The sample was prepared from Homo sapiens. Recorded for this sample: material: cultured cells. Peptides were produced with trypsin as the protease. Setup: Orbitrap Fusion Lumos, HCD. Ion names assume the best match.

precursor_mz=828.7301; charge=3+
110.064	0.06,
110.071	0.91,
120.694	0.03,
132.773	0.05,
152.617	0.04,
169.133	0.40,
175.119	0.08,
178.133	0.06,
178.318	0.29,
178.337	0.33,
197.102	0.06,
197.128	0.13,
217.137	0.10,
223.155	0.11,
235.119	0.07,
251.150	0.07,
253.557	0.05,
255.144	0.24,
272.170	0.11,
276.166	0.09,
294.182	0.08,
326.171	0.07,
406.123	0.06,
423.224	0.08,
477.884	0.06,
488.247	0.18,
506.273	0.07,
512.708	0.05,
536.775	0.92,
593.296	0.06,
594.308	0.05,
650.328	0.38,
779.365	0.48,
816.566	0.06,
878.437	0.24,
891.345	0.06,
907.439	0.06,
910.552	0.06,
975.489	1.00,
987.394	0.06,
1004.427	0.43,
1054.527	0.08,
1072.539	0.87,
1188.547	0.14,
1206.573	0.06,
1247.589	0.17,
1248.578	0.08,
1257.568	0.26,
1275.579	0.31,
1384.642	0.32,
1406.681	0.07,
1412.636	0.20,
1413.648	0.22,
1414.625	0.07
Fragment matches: [(110.071, "H immonium"), (169.133, "int. PV-CO"), (175.119, "y1"), (197.128, "int. PV"), (217.137, "a2"), (235.119, "int. HP"), (255.144, "y2-NH3"), (272.170, "y2"), (294.182, "int. PPV"), (326.171, "int. PVE"), (423.224, "int. PPVE"), (488.247, "y9++"), (506.273, "y4"), (536.775, "y10++"), (650.328, "y6"), (779.365, "y7"), (878.437, "y8"), (975.489, "y9"), (987.394, "b8-NH3"), (1004.427, "b8"), (1054.527, "y10-H2O"), (1072.539, "y10"), (1188.547, "b10"), (1247.589, "a11"), (1257.568, "b11-H2O"), (1275.579, "b11"), (1384.642, "a12"), (1412.636, "b12"), (1413.648, "b12 isotope")]
Likeliest peptide: LMENMRNDIASHPPVEGSYAPR
Estimated confidence: 99%
Other candidates: n/a
Modifications: none
Molecular formula: C105H166N32O34S2
Monoisotopic mass: 2483.1686 Da
Cleavages seen: 11 of 21
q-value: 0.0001
Measured neutral mass: 2483.168 Da